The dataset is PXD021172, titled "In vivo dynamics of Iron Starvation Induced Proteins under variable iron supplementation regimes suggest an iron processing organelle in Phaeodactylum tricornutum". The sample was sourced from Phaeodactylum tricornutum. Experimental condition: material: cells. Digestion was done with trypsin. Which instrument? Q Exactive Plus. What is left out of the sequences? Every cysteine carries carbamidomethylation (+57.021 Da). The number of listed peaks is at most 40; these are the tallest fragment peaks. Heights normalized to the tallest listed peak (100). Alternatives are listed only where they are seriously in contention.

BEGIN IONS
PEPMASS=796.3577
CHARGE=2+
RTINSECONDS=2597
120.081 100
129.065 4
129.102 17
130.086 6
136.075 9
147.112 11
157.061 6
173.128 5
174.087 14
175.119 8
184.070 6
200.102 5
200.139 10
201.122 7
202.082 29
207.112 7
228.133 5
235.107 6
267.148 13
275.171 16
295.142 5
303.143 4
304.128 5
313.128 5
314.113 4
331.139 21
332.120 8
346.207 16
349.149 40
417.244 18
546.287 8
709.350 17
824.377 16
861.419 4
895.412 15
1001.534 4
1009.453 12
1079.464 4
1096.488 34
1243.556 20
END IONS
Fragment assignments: y1 at 147.112, y3 at 275.171, y4 at 346.207, y5 at 417.244, y6 at 546.287, y7 at 709.350, y8 at 824.377, y9 at 895.412, y10 at 1009.453, y11 at 1096.488, y12 at 1243.556, b2 at 202.082, b3 at 349.149, y1-H2O at 129.102, y1-NH3 at 130.086, y2-H2O at 200.139, y2-NH3 at 201.122, y11-NH3 at 1079.464, b2-H2O at 184.070, b3-H2O at 331.139, b3-NH3 at 332.120, a2 at 174.087, internal-AG at 129.065, internal-AAG at 200.102, internal-SF-CO at 207.112, internal-SF at 235.107, internal-FF-CO at 267.148, internal-FF at 295.142, imm. F at 120.081, imm. Y at 136.075
Call: NSFFSNADYEAAGAK 0.99
Formula: C70H98N18O25; Monoisotopic mass: 1590.6951 Da; Matched intensity: 91%; Bonds covered: 12 of 14; Neutral mass: 1590.701 Da; Order not shown by the fragments: N1-S2, G13-A14